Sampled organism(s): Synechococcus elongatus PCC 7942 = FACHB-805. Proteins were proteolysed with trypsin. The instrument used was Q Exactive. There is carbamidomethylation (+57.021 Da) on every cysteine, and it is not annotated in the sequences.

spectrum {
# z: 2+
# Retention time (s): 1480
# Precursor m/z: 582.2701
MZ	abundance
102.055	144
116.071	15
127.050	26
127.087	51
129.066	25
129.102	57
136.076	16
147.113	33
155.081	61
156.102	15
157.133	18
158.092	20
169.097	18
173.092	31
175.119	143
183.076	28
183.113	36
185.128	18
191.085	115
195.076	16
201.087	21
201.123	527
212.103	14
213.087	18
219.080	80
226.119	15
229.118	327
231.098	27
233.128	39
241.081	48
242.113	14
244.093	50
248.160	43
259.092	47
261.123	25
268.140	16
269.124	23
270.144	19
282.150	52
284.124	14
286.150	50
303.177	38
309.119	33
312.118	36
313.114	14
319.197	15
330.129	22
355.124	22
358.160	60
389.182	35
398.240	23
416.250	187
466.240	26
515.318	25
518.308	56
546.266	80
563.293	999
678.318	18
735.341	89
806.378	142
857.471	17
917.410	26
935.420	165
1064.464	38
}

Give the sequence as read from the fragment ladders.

Neutral mass 1162.526 Da (precursor m/z 582.2701, 2+).

y-ion series, C-terminus onward, starting at 19.018 (water plus a proton):
y1 175.119: +156.101 = R
y2 303.177: +128.058 = Q
y3 466.240: +163.063 = Y
y4 563.293: +97.053 = P
y5 678.318: +115.025 = D
y6 735.341: +57.023 = G
y7 806.378: +71.037 = A
y8 935.420: +129.042 = E
y9 1064.464: +129.044 = E
Difference between MH+ and the last y ion: 99.07 = V

b-ion ladder, read starting at the N-terminus, from a single proton (1.007):
b2 229.118: +228.111 = a gap that fits D + L/I, or E + V, or M + P (order open)
b3 358.160: +129.042 = E

The peptide that matches is VEEAGDPYQR, with a calculated mass of 1162.525 Da.

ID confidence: 0.99
Ion assignments:
  102.06 imm(E)
  129.07 AG internal
  136.08 imm(Y)
  158.09 y1-NH3+
  173.09 EA-CO internal
  175.12 y1+
  183.08 EA-H2O internal
  201.09 EA internal
  201.12 a2+
  213.09 DP internal
  229.12 b2+
  231.10 EE-CO internal
  233.13 PY-CO internal
  241.08 EE-H2O internal
  244.09 AGD internal
  259.09 EE internal
  261.12 PY internal
  286.15 y2-NH3+
  303.18 y2+
  312.12 EEA-H2O internal
  330.13 EEA internal
  358.16 b3+
  389.18 PYQ internal
  466.24 y3+
  546.27 y4-NH3+
  563.29 y4+
  678.32 y5+
  735.34 y6+
  806.38 y7+
  917.41 y8-H2O+
  935.42 y8+
  1064.46 y9+